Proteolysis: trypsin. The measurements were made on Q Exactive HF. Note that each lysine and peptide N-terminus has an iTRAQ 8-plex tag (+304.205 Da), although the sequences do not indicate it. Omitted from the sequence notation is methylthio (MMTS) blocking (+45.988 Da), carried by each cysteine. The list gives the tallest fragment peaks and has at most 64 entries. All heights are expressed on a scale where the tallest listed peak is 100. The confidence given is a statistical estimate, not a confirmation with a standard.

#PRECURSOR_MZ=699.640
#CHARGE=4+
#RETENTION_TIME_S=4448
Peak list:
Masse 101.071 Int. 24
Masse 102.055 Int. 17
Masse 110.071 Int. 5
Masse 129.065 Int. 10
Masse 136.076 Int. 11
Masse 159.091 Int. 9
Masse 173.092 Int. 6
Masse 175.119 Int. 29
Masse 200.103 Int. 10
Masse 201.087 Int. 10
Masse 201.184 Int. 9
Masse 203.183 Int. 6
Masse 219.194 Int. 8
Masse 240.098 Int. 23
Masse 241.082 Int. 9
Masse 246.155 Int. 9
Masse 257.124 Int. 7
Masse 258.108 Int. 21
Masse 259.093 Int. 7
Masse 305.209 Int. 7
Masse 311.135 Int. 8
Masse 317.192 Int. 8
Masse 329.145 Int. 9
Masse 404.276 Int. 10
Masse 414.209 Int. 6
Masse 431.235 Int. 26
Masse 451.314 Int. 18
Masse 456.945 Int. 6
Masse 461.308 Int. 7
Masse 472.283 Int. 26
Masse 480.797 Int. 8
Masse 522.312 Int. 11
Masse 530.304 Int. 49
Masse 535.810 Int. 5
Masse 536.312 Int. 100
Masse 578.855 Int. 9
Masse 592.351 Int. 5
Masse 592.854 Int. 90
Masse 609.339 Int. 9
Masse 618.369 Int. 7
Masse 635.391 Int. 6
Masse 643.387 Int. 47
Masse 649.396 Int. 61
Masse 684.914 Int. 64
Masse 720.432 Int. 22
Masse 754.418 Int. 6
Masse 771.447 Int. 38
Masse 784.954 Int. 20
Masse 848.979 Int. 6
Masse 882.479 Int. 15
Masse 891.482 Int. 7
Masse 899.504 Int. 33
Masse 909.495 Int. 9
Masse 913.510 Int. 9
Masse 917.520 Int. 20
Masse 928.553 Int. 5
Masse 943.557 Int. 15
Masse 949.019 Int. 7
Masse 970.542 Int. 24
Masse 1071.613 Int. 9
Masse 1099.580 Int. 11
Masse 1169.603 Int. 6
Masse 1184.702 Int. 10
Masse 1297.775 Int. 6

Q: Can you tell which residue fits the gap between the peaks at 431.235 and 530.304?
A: Between the peaks lies a gap of 99.069, matching valine (V), for which the residue mass is 99.068.

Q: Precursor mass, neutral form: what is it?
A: It is 2794.531 Da, since (m/z − 1.00728) × 4 gives that value.

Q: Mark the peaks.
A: 175.119 is y1 | 246.155 is y2 | 317.192 is y3 | 431.235 is y4 | 530.304 is y5 | 643.387 is y6 | 771.447 is y7 | 899.504 is y8 | 970.542 is y9 | 1099.580 is y10 | 461.308 is b1 | 943.557 is b6 | 472.283 is b6++ | 1071.613 is b7 | 536.312 is b7++ | 1184.702 is b8 | 592.854 is b8++ | 1297.775 is b9 | 649.396 is b9++ | 684.914 is b10++ | 720.432 is b11++ | 784.954 is b12++ | 848.979 is b13++ | 913.510 is b14++ | 949.019 is b15++ | 414.209 is y4-NH3 | 754.418 is y7-NH3 | 882.479 is y8-NH3 | 173.092 is AE-CO internal | 200.103 is AQ internal | 201.087 is AE internal | 240.098 is EQ-H2O internal | 257.124 is QQ internal | 258.108 is EQ internal | 311.135 is AEQ-H2O internal | 329.145 is AEQ internal | 101.071 is Imm-Q | 102.055 is Imm-E | 305.209 is whole tag

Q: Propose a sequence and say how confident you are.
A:
- RPSGIQQLLAAEQEAQQIVNAAR | 0.99

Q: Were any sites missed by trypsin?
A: No, none.

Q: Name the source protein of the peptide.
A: V-type proton ATPase subunit G (CAMPLR22A2D_LOCUS4361, A0A9R1JHY9), residues 6 to 28; the same sequence is also encoded elsewhere (other genes: 1).

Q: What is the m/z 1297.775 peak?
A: The annotation at m/z 1297.775 is b9, which stands for the first 9 residues (RPSGIQQLL), charge 1+.